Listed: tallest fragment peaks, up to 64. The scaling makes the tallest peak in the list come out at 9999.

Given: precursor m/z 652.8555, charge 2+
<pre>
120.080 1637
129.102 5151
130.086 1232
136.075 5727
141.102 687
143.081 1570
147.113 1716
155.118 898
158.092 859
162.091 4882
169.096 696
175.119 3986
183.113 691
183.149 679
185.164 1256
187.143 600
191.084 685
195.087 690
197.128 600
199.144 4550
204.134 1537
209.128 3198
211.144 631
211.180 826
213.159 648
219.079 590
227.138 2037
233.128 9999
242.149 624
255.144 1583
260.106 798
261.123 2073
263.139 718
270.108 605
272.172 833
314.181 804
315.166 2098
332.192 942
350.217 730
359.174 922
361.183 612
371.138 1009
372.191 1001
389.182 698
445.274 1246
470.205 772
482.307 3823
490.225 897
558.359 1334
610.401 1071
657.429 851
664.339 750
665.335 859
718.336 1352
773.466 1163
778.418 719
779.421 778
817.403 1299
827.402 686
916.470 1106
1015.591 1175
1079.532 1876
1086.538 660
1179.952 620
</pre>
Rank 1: (+26.02)-AYQC(+57.02)VVLLQGK
Chance of being right: 90%
Competing matches: n/a
Mods: an acetaldehyde adduct on the N-terminus and carbamidomethylation on C4
Mass error: +0.5 ppm
Protein match: Arginine--tRNA ligase, cytoplasmic (RARS1, P54136)
Observed mass: 1303.696 Da
Stretches of unproven order: A1-Y2, C4-V5
Assigned peaks:
ion	m/z
y1-H2O	129.102
y1-NH3	130.086
immonium Y	136.075
y1	147.113
y2	204.134
a2	233.128
b2	261.123
y3-H2O	314.181
y3-NH3	315.166
y3	332.192
internal C(+57.02)VV	359.174
a3	361.183
b3	389.182
y4	445.274
y5	558.359
y6	657.429

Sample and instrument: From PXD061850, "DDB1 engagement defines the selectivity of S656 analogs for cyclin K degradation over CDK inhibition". This sample is of Homo sapiens origin. The study characterises S656, a molecular glue degrader that drives CRL4-dependent degradation of cyclin K, found in a phenotypic screen of primary acute myeloid leukemia specimens. Whole-proteome mass spectrometry compared OCI-AML5 cells treated for 5 hours with 8 µM S656 or DMSO vehicle in biological triplicate. The sample: strain: OCI-AML5; material: cells. Digested with trypsin. The peptide ions were fragmented by HCD; the mass spectrometer was Q Exactive HF.